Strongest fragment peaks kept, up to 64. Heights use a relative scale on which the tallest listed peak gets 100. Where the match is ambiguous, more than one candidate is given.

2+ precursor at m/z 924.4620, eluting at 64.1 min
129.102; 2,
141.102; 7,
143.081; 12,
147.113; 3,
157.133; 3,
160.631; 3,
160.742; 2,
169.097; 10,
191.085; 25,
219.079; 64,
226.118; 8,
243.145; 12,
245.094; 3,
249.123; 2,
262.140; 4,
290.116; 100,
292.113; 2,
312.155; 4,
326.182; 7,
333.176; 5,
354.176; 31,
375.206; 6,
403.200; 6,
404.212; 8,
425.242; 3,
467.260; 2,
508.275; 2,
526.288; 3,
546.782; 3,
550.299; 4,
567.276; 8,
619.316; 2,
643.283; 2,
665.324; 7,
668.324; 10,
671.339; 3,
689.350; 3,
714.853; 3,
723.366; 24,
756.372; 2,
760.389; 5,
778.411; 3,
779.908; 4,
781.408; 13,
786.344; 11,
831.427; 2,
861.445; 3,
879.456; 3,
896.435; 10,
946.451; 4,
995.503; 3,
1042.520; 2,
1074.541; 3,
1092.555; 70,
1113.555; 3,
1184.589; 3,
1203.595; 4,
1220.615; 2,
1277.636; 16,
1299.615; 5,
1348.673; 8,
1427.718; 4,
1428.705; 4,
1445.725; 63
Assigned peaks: 290.116 (b3), 1092.555 (y10), 219.079 (b2), 1445.725 (y14), 354.176 (int PAGQ), 191.085 (a2), 723.366 (y14^2), 1277.636 (y12), 781.408 (y7), 143.081 (int AA), 896.435 (y8), 668.324 (y6), 169.097 (int PA), 567.276 (y5), 404.212 (y4), 1348.673 (y13), 226.118 (int QP), 141.102 (int PA-28), 403.200 (b4), 375.206 (a4), 333.176 (y3), 779.908 (y15^2), 312.155 (int PVD), 262.140 (y2), 1203.595 (y11-17), 1428.705 (y14-17), 1427.718 (y14-18), 550.299 (int PAGQPV), 526.288 (int PVDLT), 147.113 (y1), 546.782 (y10^2), 714.853 (y14-17^2), 1074.541 (y10-18), 689.350 (int PVDLTY), 425.242 (int PVDL), 995.503 (y9), 756.372 (b8), 1220.615 (y11), 129.102 (y1-18)
Proposed sequence: SMALPAGQPVDLTYAADK
Match probability: 0.99
Other candidates: none close
Modifications: none | Theoretical neutral mass: 1846.9135 Da | Mass error: -2.2 ppm | Matched intensity: 85% | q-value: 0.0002 | Protein match: Probable periplasmic serine endoprotease DegP-like (htrA, D8DWJ3) | Residues: 33-50 | Protein's organism: Segatella baroniae | Residues the ladder does not order: S1-M2

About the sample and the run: Sample source (organism): Segatella baroniae B14. Conditions of this sample: strain: B14; material: cells; medium: M2-B. Enzyme used for proteolysis: trypsin. These are HCD spectra acquired on Q Exactive HF.